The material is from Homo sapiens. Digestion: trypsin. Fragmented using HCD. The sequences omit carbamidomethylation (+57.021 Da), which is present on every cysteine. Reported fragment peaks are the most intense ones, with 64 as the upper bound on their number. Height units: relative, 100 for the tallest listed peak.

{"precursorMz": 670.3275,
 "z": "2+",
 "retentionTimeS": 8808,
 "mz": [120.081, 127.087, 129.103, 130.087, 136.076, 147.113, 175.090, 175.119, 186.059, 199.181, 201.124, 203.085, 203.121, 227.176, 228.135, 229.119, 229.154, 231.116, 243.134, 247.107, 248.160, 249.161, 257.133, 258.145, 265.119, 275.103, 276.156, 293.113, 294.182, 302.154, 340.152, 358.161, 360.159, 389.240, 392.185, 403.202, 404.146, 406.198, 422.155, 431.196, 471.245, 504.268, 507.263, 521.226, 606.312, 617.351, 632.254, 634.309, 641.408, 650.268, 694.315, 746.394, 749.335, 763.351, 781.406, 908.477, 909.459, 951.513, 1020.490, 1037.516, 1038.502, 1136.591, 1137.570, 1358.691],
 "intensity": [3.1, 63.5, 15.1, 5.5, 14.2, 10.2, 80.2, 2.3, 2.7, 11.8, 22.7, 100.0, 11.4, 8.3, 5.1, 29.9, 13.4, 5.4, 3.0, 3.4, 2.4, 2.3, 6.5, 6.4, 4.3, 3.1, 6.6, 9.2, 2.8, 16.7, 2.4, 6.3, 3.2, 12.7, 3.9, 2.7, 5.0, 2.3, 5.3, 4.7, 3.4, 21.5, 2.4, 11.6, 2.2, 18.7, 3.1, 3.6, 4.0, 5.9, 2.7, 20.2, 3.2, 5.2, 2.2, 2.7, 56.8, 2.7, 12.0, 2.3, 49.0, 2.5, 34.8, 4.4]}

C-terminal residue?
Lysine (K)

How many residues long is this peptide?
Residues: 11.

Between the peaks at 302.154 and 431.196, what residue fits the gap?
They sit 129.042 apart, and that matches glutamate (E) (residue mass 129.043).

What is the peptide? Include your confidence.
AMVEYEIDLQ(deam)K
Probability: 0.99

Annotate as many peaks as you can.
* 129.10 = y1-H2O
* 130.09 = y1-NH3
* 136.08 = imm. Y
* 147.11 = y1
* 175.09 = a2
* 201.12 = internal VE-CO
* 203.09 = b2
* 203.12 = internal MV-CO
* 229.12 = internal VE
* 231.12 = internal MV
* 243.13 = internal EI
* 258.15 = y2-H2O
* 265.12 = internal EY-CO
* 275.10 = internal EY-H2O
* 276.16 = y2
* 293.11 = internal EY
* 302.15 = b3
* 340.15 = internal EID-H2O
* 358.16 = internal EID
* 360.16 = internal MVE
* 389.24 = y3
* 392.19 = internal VEY
* 403.20 = a4
* 404.15 = internal EYE-H2O
* 406.20 = internal YEI
* 422.16 = internal EYE
* 431.20 = b4
* 471.25 = internal EIDL
* 504.27 = y4
* 521.23 = internal VEYE
* 617.35 = y5
* 746.39 = y6
* 909.46 = y7
* 1020.49 = y8-H2O
* 1038.50 = y8
* 1137.57 = y9

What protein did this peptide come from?
Poly [ADP-ribose] polymerase 1 (PARP1, P09874), residues 685 to 695.